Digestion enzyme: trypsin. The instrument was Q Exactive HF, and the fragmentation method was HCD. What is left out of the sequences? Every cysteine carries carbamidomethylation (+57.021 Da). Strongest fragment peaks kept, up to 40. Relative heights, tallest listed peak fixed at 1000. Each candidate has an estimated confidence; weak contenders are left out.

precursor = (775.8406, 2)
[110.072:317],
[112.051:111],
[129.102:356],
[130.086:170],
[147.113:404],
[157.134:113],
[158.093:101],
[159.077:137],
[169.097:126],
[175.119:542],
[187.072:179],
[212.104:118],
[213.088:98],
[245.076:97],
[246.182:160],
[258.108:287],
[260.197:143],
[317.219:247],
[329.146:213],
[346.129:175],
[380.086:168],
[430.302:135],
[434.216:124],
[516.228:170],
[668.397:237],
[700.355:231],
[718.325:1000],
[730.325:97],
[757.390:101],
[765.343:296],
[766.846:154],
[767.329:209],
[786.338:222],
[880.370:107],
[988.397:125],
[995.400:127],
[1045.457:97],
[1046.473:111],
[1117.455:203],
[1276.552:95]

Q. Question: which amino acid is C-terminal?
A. Residue: arginine (R).

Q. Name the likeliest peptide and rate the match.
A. DAAAARDDAMECVR (confidence 0.99)

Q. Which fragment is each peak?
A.
y1	175.119
y3	434.216
y6	765.343
y7	880.370
y8	995.400
y13++	718.325
b2	187.072
b3	258.108
b4	329.146
b8	786.338
b10	988.397
b11	1117.455
y1-NH3	158.093
y11-NH3	1276.552
a2	159.077
precursor-H2O++	766.846
precursor-NH3++	767.329

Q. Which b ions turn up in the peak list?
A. b2, b3, b4, b8, b10 and b11.

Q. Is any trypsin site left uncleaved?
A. Missed cleavages: 1; C-terminal to R6.

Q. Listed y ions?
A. y1, y3, y6, y7, y8 and y13.